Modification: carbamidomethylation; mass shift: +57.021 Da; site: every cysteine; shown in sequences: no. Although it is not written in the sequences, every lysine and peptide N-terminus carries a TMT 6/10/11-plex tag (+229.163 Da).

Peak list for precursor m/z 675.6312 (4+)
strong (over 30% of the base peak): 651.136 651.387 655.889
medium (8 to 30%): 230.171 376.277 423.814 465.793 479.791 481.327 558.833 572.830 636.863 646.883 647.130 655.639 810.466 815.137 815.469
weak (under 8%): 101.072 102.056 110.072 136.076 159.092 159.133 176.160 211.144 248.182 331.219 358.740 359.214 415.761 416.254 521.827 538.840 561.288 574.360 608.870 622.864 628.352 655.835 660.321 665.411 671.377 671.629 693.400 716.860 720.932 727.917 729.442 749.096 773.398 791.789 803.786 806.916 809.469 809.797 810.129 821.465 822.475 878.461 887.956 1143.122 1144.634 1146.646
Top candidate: EKNQWQLS[Phospho]ADDLKK
Match confidence: 0.99
Elemental formula: C106[13C]16H200N25[15N]4O36P; Precursor mass error: +3.3 ppm; Cleavages seen: 12 of 13; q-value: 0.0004; Protein: 2',3'-cyclic-nucleotide 3'-phosphodiesterase (Cnp, P16330); Residues: 162-175; Taxon: Mus musculus; Neutral mass: 2698.496 Da; Residues whose order the peaks leave open: L12-K13
Assigned peaks:
| m/z | ion |
|---|---|
| 376.277 | y1 +K |
| 423.814 | y3++ +LK |
| 481.327 | y4++ +D |
| 538.840 | y5++ +D |
| 574.360 | y6++ +A |
| 359.214 | b1 +E |
| 358.740 | b2++ +K |
| 415.761 | b3++ +N |
| 479.791 | b4++ +Q |
| 572.830 | b5++ +W |
| 636.863 | b6++ +Q |
| 693.400 | b7++ +L |
| 608.870 | y7-H3PO4++ |
| 665.411 | y8-H3PO4++ |
| 729.442 | y9-H3PO4++ |
| 822.475 | y10-H3PO4++ |
| 628.352 | b6-NH3++ |
| 727.917 | b8-H3PO4++ |
| 878.461 | b11-H3PO4++ |
| 331.219 | a1 |
| 651.136 | p-H3PO4++++ |
| 671.377 | p-NH3++++ |
| 101.072 | Q immonium |
| 102.056 | E immonium |
| 159.092 | W immonium |
| 230.171 | intact tag |
| 651.387 | p-H3PO4++++ isotope |
| 671.629 | p-NH3++++ isotope |

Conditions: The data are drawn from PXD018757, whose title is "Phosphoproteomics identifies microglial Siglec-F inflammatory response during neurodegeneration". The biological source of the sample is Mus musculus. Phosphoproteomics of mouse models of neurodegeneration (CK-p25, 5XFAD, Tau P301S) in hippocampus and cortex, compared with wild-type or control mice. TMT-multiplexed peptides were enriched for phosphotyrosine, MAPK/CDK substrate motifs or global phosphopeptides. The sample: method: TMT labelled, phosphopeptide enrichment, LC-MS/MS. The protease here was trypsin. The fragments were produced by HCD.